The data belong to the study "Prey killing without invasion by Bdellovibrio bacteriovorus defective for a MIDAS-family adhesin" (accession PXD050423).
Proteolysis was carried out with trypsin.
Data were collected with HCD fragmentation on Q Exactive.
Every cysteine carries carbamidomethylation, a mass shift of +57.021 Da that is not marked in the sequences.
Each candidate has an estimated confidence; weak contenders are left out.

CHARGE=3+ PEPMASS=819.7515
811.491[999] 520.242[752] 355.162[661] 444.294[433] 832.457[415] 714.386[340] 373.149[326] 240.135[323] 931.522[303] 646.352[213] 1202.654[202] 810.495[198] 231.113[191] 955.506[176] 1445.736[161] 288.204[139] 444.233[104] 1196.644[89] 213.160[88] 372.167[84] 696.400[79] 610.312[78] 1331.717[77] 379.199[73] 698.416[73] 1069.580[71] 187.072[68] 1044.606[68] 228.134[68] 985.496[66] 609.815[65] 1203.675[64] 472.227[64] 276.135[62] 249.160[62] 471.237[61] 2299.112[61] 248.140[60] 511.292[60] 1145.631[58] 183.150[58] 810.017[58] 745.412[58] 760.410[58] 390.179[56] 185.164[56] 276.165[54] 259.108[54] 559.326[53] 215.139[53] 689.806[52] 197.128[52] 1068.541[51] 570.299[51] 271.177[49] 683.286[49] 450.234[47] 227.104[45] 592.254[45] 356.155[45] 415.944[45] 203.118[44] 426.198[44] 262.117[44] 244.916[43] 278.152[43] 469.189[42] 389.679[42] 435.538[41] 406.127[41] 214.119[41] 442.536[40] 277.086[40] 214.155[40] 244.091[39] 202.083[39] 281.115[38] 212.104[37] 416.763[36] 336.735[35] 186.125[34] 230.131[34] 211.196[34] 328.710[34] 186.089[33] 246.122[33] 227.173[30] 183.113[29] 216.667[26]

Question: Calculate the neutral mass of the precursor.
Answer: 2456.233 Da, the result of (m/z minus 1.00728) times 3.

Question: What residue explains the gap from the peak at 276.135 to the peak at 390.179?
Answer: The match is asparagine (N): gap 114.044, residue mass 114.043.

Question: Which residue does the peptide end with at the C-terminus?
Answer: It is arginine (R).

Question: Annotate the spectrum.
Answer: y2+ +IR at 288.20; y4+ +GV at 444.29; y5+ +D at 559.33; y6+ +S at 646.35; y7+ +V at 745.41; y8+ +S at 832.46; y9+ +V at 931.52; y10+ +I at 1044.61; y13+ +EGT at 1331.72; b2+ +QF at 276.14; b3+ +N at 390.18; y2-NH3+ at 271.18; y14-H2O++ at 714.39; b2-NH3+ at 259.11; b3-H2O+ at 372.17; b3-NH3+ at 373.15; b4-H2O+ at 471.24; b5-H2O+ at 570.30; a2+ at 248.14

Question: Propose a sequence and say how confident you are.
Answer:
1. QFNVVSEAHNEGTIVSVSDGVIR 99%